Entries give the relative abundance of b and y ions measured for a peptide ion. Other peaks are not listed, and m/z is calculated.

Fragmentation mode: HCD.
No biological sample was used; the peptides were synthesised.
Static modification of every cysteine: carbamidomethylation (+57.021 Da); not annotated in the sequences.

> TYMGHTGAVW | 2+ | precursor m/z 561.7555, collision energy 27
mz: 205.10 | h: 87.0 | id: y1
mz: 265.12 | h: 22.0 | id: b2
mz: 304.17 | h: 13.0 | id: y2
mz: 410.18 | h: 4.0 | id: b8^2
mz: 429.70 | h: 1.0 | id: y8^2
mz: 459.71 | h: 2.0 | id: b9^2
mz: 511.23 | h: 2.0 | id: y9^2
mz: 533.27 | h: 2.0 | id: y5
mz: 590.24 | h: 6.0 | id: b5
mz: 670.33 | h: 3.0 | id: y6
mz: 691.29 | h: 8.0 | id: b6
mz: 727.35 | h: 11.0 | id: y7
mz: 748.31 | h: 6.0 | id: b7
mz: 819.35 | h: 58.0 | id: b8
mz: 858.39 | h: 52.0 | id: y8
mz: 918.41 | h: 100.0 | id: b9
mz: 1021.46 | h: 3.0 | id: y9

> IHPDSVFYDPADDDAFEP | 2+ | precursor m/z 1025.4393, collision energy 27
mz: 116.07 | h: 39.0 | id: y1
mz: 245.11 | h: 10.0 | id: y2
mz: 251.15 | h: 12.0 | id: b2
mz: 649.33 | h: 20.0 | id: b6
mz: 736.82 | h: 10.0 | id: b13^2
mz: 794.33 | h: 48.0 | id: b14^2
mz: 796.40 | h: 20.0 | id: b7
mz: 829.85 | h: 79.0 | id: b15^2
mz: 903.39 | h: 27.0 | id: b16^2
mz: 959.46 | h: 38.0 | id: b8
mz: 967.91 | h: 36.0 | id: b17^2
mz: 976.39 | h: 22.0 | id: y9
mz: 1074.49 | h: 100.0 | id: b9
mz: 1242.58 | h: 10.0 | id: b11
mz: 1357.61 | h: 13.0 | id: b12
mz: 1587.65 | h: 10.0 | id: y14
mz: 1658.70 | h: 18.0 | id: b15

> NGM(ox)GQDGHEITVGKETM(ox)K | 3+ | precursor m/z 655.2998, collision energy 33
mz: 147.11 | h: 29.4 | id: y1
mz: 172.07 | h: 20.6 | id: b2
mz: 294.15 | h: 11.8 | id: y2
mz: 319.11 | h: 23.5 | id: b3
mz: 355.18 | h: 8.8 | id: y6^2
mz: 376.13 | h: 5.9 | id: b4
mz: 395.20 | h: 20.6 | id: y3
mz: 404.72 | h: 11.8 | id: y7^2
mz: 455.24 | h: 11.8 | id: y8^2
mz: 471.67 | h: 5.9 | id: b9^2
mz: 511.78 | h: 2.9 | id: y9^2
mz: 524.24 | h: 17.7 | id: y4
mz: 576.30 | h: 8.8 | id: y10^2
mz: 644.83 | h: 11.8 | id: y11^2
mz: 652.33 | h: 11.8 | id: y5
mz: 673.34 | h: 32.3 | id: y12^2
mz: 709.35 | h: 67.6 | id: y6
mz: 730.86 | h: 32.3 | id: y13^2
mz: 794.89 | h: 8.8 | id: y14^2
mz: 808.42 | h: 26.5 | id: y7
mz: 823.40 | h: 100.0 | id: y15^2
mz: 896.91 | h: 8.8 | id: y16^2
mz: 909.47 | h: 44.1 | id: y8
mz: 925.42 | h: 5.9 | id: y17^2
mz: 942.34 | h: 2.9 | id: b9
mz: 1022.56 | h: 20.6 | id: y9
mz: 1151.60 | h: 11.8 | id: y10

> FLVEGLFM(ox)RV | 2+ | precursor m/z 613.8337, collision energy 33
mz: 261.16 | h: 100.0 | id: b2
mz: 274.19 | h: 4.0 | id: y2
mz: 360.23 | h: 10.0 | id: b3
mz: 421.22 | h: 7.0 | id: y3
mz: 483.76 | h: 2.0 | id: y8^2
mz: 489.27 | h: 2.0 | id: b4
mz: 568.29 | h: 22.0 | id: y4
mz: 681.38 | h: 8.0 | id: y5
mz: 738.40 | h: 68.0 | id: y6
mz: 867.44 | h: 79.0 | id: y7
mz: 966.51 | h: 69.0 | id: y8
mz: 1079.59 | h: 6.0 | id: y9

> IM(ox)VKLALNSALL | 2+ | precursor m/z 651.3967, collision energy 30
mz: 132.10 | h: 15.1 | id: y1
mz: 245.19 | h: 100.0 | id: y2
mz: 261.13 | h: 42.4 | id: b2
mz: 316.22 | h: 3.0 | id: y3
mz: 360.20 | h: 16.7 | id: b3
mz: 393.25 | h: 3.0 | id: b7^2
mz: 403.26 | h: 3.0 | id: y4
mz: 450.27 | h: 24.2 | id: b8^2
mz: 488.29 | h: 7.6 | id: b4
mz: 493.79 | h: 83.3 | id: b9^2
mz: 529.31 | h: 36.4 | id: b10^2
mz: 585.85 | h: 3.0 | id: b11^2
mz: 601.37 | h: 13.6 | id: b5
mz: 672.41 | h: 16.7 | id: b6
mz: 785.50 | h: 21.2 | id: b7
mz: 899.54 | h: 13.6 | id: b8
mz: 942.60 | h: 3.0 | id: y9
mz: 986.57 | h: 10.6 | id: b9
mz: 1057.61 | h: 53.0 | id: b10
mz: 1170.69 | h: 6.1 | id: b11

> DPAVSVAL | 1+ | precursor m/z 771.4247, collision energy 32
mz: 132.10 | h: 3.0 | id: y1
mz: 203.14 | h: 7.0 | id: y2
mz: 213.09 | h: 19.0 | id: b2
mz: 284.12 | h: 100.0 | id: b3
mz: 383.19 | h: 32.0 | id: b4
mz: 470.22 | h: 22.0 | id: b5
mz: 569.29 | h: 10.0 | id: b6
mz: 640.33 | h: 10.0 | id: b7

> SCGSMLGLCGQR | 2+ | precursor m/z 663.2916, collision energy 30
mz: 175.12 | h: 13.0 | id: y1
mz: 248.07 | h: 29.0 | id: b2
mz: 303.18 | h: 2.0 | id: y2
mz: 305.09 | h: 10.0 | id: b3
mz: 360.20 | h: 12.0 | id: y3
mz: 392.12 | h: 8.0 | id: b4
mz: 520.23 | h: 22.0 | id: y4
mz: 523.16 | h: 4.0 | id: b5
mz: 619.78 | h: 2.0 | id: y11^2
mz: 633.31 | h: 12.0 | id: y5
mz: 636.25 | h: 3.0 | id: b6
mz: 690.34 | h: 100.0 | id: y6
mz: 803.42 | h: 51.0 | id: y7
mz: 934.46 | h: 26.0 | id: y8
mz: 1021.49 | h: 17.0 | id: y9
mz: 1078.51 | h: 72.0 | id: y10

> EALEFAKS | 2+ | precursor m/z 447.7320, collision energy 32
mz: 106.05 | h: 14.0 | id: y1
mz: 201.09 | h: 38.0 | id: b2
mz: 234.14 | h: 99.0 | id: y2
mz: 305.18 | h: 55.0 | id: y3
mz: 314.17 | h: 10.0 | id: b3
mz: 347.69 | h: 5.0 | id: y6^2
mz: 443.21 | h: 3.0 | id: b4
mz: 452.25 | h: 100.0 | id: y4
mz: 581.29 | h: 71.0 | id: y5
mz: 694.38 | h: 30.0 | id: y6
mz: 765.41 | h: 7.0 | id: y7